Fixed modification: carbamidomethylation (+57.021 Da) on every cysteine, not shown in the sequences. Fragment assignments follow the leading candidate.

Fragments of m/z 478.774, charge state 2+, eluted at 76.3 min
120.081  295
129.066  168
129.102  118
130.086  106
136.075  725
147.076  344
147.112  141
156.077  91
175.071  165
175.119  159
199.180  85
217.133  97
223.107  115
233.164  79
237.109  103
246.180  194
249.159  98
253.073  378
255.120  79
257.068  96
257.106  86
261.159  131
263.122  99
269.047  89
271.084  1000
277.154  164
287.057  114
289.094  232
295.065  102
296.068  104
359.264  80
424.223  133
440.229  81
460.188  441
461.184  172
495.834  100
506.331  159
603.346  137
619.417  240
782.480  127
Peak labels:
m/z 147.112: y1 +K
m/z 246.180: y2 +V
m/z 359.264: y3 +I
m/z 506.331: y4 +F
m/z 619.417: y5 +L
m/z 782.480: y6 +Y
m/z 175.071: b2 +SS
m/z 129.102: y1-18
m/z 130.086: y1-17
m/z 147.076: a2
m/z 424.223: int YLF
m/z 120.081: immonium F
m/z 136.075: immonium Y
Potential peptides:
1) SSYLFIVK, 99%
Mods: none | Monoisotopic mass: 955.5379 Da | Bond coverage: 6 of 7 | Protein's organism: Homo sapiens | Measured neutral mass: 955.533 Da | Peptide ends: one end was not made by the enzyme

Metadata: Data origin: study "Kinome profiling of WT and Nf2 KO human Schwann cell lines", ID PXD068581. The sample was taken from Homo sapiens. Recorded for this sample: strain: hTERT ipn02.3 2lambda Schwann cell line; material: cultured Schwann cells; genotype: NF2 knockout; clone: NF2 knockout clone 3; medium: DMEM with 10% fetal bovine serum; extract: multiplexed kinase inhibitor bead (MIB) enrichment. Protein digestion was performed with trypsin. Mass spectrometer Q Exactive HF, fragmentation HCD.